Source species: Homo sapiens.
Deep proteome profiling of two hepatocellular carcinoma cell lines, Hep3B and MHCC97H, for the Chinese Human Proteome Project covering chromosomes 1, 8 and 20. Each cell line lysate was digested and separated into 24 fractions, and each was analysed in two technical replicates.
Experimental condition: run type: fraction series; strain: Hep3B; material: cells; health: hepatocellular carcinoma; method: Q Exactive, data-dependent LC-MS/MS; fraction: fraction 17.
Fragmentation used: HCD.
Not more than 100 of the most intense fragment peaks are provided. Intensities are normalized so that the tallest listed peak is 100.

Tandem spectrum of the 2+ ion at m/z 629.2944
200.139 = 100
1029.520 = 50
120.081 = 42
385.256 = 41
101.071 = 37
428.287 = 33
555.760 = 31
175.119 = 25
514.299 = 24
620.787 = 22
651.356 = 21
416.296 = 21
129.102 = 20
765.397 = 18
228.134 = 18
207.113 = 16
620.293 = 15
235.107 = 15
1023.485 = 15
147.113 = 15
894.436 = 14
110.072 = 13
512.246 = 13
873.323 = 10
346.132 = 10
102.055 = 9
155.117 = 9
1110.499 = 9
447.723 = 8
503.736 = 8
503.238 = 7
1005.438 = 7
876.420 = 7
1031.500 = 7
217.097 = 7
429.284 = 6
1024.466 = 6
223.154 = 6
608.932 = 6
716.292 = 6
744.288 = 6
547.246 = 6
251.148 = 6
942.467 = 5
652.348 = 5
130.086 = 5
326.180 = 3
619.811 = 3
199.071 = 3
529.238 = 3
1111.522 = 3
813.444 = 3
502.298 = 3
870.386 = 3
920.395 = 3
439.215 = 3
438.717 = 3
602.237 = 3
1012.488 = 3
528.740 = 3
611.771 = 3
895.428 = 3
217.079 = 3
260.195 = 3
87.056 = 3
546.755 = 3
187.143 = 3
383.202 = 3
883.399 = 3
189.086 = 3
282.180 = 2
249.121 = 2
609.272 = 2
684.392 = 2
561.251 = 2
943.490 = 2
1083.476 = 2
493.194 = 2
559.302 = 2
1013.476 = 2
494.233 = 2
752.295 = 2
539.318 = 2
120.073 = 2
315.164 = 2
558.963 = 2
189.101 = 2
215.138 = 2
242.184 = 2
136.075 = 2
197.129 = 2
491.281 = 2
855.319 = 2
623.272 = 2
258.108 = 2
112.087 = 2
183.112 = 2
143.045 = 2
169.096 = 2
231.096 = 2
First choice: FSEENHEPLR
Certainty: firm, 99%
Monoisotopic mass: 1256.5786 Da
Precursor error: -3.4 ppm
Organism: Homo sapiens
Stretches of unproven order: P8-L9
Peak labels: y1+ = 175.12; y3+ = 385.26; y4+ = 514.30; y5+ = 651.36; y5++ = 326.18; y6+ = 765.40; y6++ = 383.20; y7+ = 894.44; y7++ = 447.72; y8+ = 1023.49; y8++ = 512.25; y9+ = 1110.50; y9++ = 555.76; b2+ = 235.11; b4+ = 493.19; b6+ = 744.29; b7+ = 873.32; b9+ = 1083.48; y7-H2O+ = 876.42; y7-H2O++ = 438.72; y7-NH3++ = 439.22; y8-H2O++ = 503.24; y8-NH3++ = 503.74; y9-H2O++ = 546.76; y9-NH3++ = 547.25; b2-H2O+ = 217.10; b7-H2O+ = 855.32; a2+ = 207.11; a6+ = 716.29; precursor-H2O++ = 620.29; precursor-NH3++ = 620.79; internal SE-CO = 189.09; internal SE-H2O = 199.07; internal SE = 217.08; imm N = 87.06; imm E = 102.06; imm H = 110.07; imm R-NH3 = 112.09; imm F = 120.08